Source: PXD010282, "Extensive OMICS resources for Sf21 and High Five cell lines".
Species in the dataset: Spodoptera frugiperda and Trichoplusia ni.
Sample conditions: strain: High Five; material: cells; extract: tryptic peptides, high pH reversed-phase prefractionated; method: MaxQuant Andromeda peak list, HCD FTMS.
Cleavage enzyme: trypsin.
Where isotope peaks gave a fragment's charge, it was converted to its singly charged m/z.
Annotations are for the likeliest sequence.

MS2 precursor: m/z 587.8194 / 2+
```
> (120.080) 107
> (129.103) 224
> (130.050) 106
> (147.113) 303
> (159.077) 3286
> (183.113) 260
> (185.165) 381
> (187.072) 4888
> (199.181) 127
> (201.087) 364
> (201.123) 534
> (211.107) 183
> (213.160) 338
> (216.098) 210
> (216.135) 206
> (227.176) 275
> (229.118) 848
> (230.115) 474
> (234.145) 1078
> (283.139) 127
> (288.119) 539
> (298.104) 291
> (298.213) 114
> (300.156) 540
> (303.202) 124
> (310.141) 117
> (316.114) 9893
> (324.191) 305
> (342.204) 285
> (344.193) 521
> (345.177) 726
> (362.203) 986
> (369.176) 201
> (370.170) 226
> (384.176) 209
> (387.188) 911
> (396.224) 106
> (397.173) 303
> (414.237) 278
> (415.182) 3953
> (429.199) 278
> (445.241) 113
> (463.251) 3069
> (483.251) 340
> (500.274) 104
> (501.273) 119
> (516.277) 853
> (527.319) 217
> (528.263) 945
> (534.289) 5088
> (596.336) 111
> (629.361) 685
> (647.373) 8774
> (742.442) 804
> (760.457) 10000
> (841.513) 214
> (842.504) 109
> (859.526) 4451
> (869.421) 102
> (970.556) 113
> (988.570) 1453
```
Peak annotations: 147.113 -> y(1) +K; 234.145 -> y(2) +S; 362.203 -> y(3) +Q; 463.251 -> y(4) +T; 534.289 -> y(5) +A; 647.373 -> y(6) +L; 324.191 -> y(6)^2; 760.457 -> y(7) +I; 859.526 -> y(8) +V; 988.570 -> y(9) +E; 187.072 -> b(2) +DA; 316.114 -> b(3) +E; 415.182 -> b(4) +V; 528.263 -> b(5) +I; 129.103 -> y(1)-H2O; 216.135 -> y(2)-H2O; 344.193 -> y(3)-H2O; 345.177 -> y(3)-NH3; 445.241 -> y(4)-H2O; 516.277 -> y(5)-H2O; 629.361 -> y(6)-H2O; 742.442 -> y(7)-H2O; 841.513 -> y(8)-H2O; 842.504 -> y(8)-NH3; 970.556 -> y(9)-H2O; 298.104 -> b(3)-H2O; 397.173 -> b(4)-H2O; 159.077 -> a(2); 288.119 -> a(3); 387.188 -> a(4); 500.274 -> a(5); 185.165 -> int VI-CO; 199.181 -> int IL-CO; 201.087 -> int AE; 201.123 -> int EV-CO; 211.107 -> int EV-H2O; 213.160 -> int VI; 216.098 -> int QS; 227.176 -> int IL; 229.118 -> int EV; 230.115 -> int TQ; 298.213 -> int ILA; 300.156 -> int AEV; 342.204 -> int EVI; 414.237 -> int LATQ
Best match: DAEVILATQSK
Confidence: 99%
Lower-ranked matches: none
Modified residues: none | Chemical formula: C50H87N13O19 | Calculated monoisotopic mass: 1173.6241 Da | Source protein: Nesprin-1-like isoform X1 (LOC113497210, A0A7E5VVT2) | Residues: 9627-9637 | Measured neutral mass: 1173.624 Da | Order not fixed by the main ion series: D1-A2